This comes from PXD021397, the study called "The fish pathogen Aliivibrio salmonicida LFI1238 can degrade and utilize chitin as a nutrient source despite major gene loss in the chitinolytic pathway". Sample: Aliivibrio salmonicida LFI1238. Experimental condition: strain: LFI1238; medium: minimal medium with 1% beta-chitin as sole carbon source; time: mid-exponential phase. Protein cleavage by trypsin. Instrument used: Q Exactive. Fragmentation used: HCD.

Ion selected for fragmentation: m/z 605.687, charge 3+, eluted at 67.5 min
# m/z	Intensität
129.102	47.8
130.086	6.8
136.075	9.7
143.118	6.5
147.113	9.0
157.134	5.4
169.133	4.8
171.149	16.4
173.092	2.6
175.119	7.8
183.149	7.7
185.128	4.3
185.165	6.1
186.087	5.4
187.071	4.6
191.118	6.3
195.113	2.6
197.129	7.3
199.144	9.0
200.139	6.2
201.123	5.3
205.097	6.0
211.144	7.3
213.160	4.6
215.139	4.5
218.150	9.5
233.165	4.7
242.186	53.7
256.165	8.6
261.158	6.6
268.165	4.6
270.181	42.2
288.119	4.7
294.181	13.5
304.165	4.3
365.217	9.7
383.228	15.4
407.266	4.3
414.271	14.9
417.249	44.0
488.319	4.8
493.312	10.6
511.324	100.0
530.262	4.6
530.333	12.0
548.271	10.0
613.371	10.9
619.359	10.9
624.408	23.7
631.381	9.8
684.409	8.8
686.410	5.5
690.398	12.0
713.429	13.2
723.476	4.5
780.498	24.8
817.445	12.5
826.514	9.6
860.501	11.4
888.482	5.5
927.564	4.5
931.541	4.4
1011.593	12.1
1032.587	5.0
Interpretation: [+57.0215]-VIFLTADAFGVLPPVAK
Posterior probability: 0.70
Identified fragments: y5 (511.324) | a2 (242.186) | a1 (129.102) | b3 (417.249) | b2 (270.181) | y8 (780.498) | y6 (624.408) | y4 (414.271) | int(PPV) (294.181) | b7 (817.445) | b4 (530.333) | b5-H2O (613.371) | b5 (631.381) | int(PPVA) (365.217) | y2 (218.150) | y1 (147.113) | b6-H2O (684.409) | y5^2 (256.165) | int(LP-CO) (183.149) | int(LP) (211.144) | int(PV) (197.129) | y1-NH3 (130.086) | int(IF) (261.158) | y2-H2O (200.139) | int(VL-CO) (185.165) | int(FG) (205.097) | b8 (888.482) | y2-NH3 (201.123) | int(PV-CO) (169.133) | int(IF-CO) (233.165) | int(TAD) (288.119) | int(PVA) (268.165) | int(AD) (187.071) | int(VL) (213.160) | int(LT) (215.139) | y9 (927.564) | y7 (723.476) | int(FGV) (304.165) | int(VLPP) (407.266) | int(PP) (195.113) | int(TA) (173.092)